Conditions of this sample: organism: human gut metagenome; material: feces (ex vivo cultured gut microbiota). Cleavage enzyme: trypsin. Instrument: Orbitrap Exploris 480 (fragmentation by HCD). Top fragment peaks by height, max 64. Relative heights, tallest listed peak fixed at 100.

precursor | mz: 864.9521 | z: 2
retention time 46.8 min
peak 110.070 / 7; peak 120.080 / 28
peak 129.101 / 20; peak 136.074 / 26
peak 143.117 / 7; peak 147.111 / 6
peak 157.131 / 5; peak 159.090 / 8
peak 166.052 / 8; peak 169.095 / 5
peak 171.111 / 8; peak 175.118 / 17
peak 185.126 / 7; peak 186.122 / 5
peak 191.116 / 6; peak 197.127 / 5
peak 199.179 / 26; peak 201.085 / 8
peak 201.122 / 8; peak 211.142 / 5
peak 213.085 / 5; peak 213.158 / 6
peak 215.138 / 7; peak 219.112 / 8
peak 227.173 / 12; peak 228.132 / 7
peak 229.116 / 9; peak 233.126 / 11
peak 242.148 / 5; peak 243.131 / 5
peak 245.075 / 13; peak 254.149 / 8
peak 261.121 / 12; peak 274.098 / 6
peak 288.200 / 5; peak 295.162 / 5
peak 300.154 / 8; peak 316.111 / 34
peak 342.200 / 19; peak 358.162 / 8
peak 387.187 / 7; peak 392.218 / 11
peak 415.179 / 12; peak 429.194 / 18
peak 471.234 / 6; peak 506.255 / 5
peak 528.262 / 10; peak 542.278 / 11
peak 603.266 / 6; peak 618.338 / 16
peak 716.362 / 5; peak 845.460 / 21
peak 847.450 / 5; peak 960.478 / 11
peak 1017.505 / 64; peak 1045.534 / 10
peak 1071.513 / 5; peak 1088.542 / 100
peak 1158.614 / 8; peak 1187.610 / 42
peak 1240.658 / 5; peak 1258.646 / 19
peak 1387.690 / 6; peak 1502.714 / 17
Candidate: LLDEAVAGDNIGC(+57.02)LLR, confident, 99%
Calculated mass: 1727.8876 Da
Explained intensity: 64%
Bonds covered: 11 of 15
Explained peaks: 175.118 -> y1 | 288.200 -> y2 | 618.338 -> y5 | 845.460 -> y7 | 960.478 -> y8 | 1017.505 -> y9 | 1088.542 -> y10 | 1187.610 -> y11 | 1258.646 -> y12 | 1387.690 -> y13 | 1502.714 -> y14 | 227.173 -> b2 | 342.200 -> b3 | 542.278 -> b5 | 1071.513 -> y10-NH3 | 199.179 -> a2 | 143.117 -> int. AV-CO | 171.111 -> int. AV | 201.085 -> int. EA | 201.122 -> int. LD-CO | 228.132 -> int. NI | 229.116 -> int. LD | 242.148 -> int. AVA | 245.075 -> int. DE | 300.154 -> int. EAV | 316.111 -> int. DEA | 415.179 -> int. DEAV | 429.194 -> int. LDEA